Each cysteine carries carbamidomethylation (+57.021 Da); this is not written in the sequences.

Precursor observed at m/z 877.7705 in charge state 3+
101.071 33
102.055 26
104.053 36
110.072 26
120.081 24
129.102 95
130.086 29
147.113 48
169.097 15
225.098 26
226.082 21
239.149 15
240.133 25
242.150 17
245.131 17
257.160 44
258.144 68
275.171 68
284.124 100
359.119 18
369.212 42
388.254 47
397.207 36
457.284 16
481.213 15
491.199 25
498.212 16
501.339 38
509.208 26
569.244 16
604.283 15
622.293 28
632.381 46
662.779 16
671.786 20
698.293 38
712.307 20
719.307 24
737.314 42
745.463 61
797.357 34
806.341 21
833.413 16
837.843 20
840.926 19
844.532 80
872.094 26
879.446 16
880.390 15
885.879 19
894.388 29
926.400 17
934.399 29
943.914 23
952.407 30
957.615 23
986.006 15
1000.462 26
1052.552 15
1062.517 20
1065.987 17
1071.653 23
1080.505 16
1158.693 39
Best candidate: ENQHLDSQKM[+15.9949]DMSNIVLMLIQK, probable / ENQHLDSQKMDM[+15.9949]SNIVLMLIQK, unlikely
Chemical formula: C110H187N31O37S3
Mass error: +1.2 ppm
Matched intensity: 71%
Cleavages seen: 16 of 21
Protein match: A-kinase anchor protein 4 (AKAP4, Q5JQC9)
Precursor neutral mass: 2630.290 Da
Fragment assignments under the best match: {"147.11": "y1", "275.17": "y2", "388.25": "y3", "501.34": "y4", "632.38": "y5", "745.46": "y6", "844.53": "y7", "957.62": "y8", "1071.65": "y9", "1158.69": "y10", "509.21": "b4", "622.29": "b5", "737.31": "b6", "952.41": "b8", "1080.51": "b9", "671.79": "b11^2", "837.84": "b14^2", "894.39": "b15^2", "943.91": "b16^2", "1000.46": "b17^2", "1065.99": "b18^2", "129.10": "y1-18", "130.09": "y1-17", "257.16": "y2-18", "258.14": "y2-17", "226.08": "b2-18", "491.20": "b4-18", "604.28": "b5-18", "719.31": "b6-18", "806.34": "b7-18", "934.40": "b8-18", "662.78": "b11-18^2", "885.88": "b15-17^2", "102.06": "a1", "481.21": "a4", "872.09": "parent-17^3", "242.15": "int. IQ", "245.13": "int. LM", "457.28": "int. IVLM", "101.07": "immonium Q", "104.05": "immonium M", "110.07": "immonium H"}

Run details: organism=Homo sapiens. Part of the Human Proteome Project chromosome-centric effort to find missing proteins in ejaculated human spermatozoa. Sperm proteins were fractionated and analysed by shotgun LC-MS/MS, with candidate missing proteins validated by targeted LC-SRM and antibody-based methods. The sample: material: ejaculated spermatozoa. The protease here was trypsin. Peptide fragmentation: HCD.